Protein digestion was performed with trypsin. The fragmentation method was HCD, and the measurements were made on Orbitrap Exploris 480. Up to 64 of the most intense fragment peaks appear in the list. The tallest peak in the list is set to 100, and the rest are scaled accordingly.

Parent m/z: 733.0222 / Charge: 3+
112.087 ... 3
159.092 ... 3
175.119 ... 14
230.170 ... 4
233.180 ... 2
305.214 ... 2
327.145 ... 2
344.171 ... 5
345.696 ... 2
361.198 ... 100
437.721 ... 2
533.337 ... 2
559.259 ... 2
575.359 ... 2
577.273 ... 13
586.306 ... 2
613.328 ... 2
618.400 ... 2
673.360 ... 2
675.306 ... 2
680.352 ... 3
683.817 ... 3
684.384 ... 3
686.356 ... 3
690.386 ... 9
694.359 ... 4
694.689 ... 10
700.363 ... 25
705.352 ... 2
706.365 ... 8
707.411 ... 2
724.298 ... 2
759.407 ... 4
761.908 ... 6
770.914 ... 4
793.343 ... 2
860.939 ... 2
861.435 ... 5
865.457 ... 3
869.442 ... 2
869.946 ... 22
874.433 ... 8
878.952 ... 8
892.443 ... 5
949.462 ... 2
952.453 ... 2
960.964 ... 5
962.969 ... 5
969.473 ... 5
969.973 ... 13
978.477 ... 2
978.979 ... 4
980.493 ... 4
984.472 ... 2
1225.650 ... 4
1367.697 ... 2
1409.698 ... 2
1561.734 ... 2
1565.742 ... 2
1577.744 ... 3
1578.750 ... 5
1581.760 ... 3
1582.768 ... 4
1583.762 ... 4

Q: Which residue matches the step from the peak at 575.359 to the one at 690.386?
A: The difference is 115.027, which corresponds to aspartate (D), residue mass 115.027.

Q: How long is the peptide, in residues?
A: Residues: 12.

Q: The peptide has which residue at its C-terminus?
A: Arginine, R.

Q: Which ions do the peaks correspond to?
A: 175.119 y(1) +R | 361.198 y(2) +W | 577.273 y(4) +TD | 793.343 y(6) +TD | 1225.650 y(7) +K(tmtpro) | 613.328 y(7)++ | 575.359 b(2) +(tmtpro)-NR | 690.386 b(3) +D | 345.696 b(3)++ | 344.171 y(2)-NH3 | 559.259 y(4)-H2O | 1409.698 y(9)-H3PO4 | 705.352 y(9)-H3PO4++ | 673.360 b(3)-NH3 | 759.407 b(4)-H3PO4 | 874.433 b(5)-H3PO4 | 437.721 b(5)-H3PO4++ | 761.908 b(8)-H3PO4++ | 869.946 b(10)-H3PO4++ | 700.363 parent-H3PO4+++ | 112.087 immonium R-NH3 | 159.092 immonium W | 305.214 cleaved tag

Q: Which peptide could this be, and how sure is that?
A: (tmtpro)-NRDS(ph)DK(tmtpro)TDTDWR
Estimated confidence: confident
Runners-up: none found

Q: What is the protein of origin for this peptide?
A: Eukaryotic translation initiation factor 4B (EIF4B, P23588), residues 189 to 200.